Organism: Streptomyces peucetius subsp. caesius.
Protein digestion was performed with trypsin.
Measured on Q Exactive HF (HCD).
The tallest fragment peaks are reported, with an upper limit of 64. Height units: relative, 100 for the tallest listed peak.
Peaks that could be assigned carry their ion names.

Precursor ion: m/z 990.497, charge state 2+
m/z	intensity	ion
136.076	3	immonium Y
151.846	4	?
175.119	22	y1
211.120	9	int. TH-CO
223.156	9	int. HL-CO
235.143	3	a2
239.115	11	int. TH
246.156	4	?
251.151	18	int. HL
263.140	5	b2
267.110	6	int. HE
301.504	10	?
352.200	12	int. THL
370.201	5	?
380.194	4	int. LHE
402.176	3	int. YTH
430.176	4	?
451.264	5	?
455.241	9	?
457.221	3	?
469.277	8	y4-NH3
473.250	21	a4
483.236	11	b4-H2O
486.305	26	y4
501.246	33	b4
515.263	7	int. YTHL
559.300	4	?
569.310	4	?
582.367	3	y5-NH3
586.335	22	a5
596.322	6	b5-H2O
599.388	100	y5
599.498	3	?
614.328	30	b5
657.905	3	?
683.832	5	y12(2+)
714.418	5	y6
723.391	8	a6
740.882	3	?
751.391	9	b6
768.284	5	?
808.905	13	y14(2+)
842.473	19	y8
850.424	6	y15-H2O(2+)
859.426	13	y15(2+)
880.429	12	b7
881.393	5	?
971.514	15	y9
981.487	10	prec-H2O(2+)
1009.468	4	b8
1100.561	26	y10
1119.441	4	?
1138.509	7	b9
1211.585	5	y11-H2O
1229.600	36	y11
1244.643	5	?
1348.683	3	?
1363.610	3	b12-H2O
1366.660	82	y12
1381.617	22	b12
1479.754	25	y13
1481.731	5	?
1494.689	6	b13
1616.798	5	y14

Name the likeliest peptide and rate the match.
VYTHLHEEEGADLPTIR, 0.99

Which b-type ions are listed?
b2, b4, b5, b6, b7, b8, b9, b12 and b13.

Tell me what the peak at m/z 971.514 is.
It is y9 at m/z 971.514: the last 9 residues (EGADLPTIR), charge 1+.

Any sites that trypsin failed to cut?
None.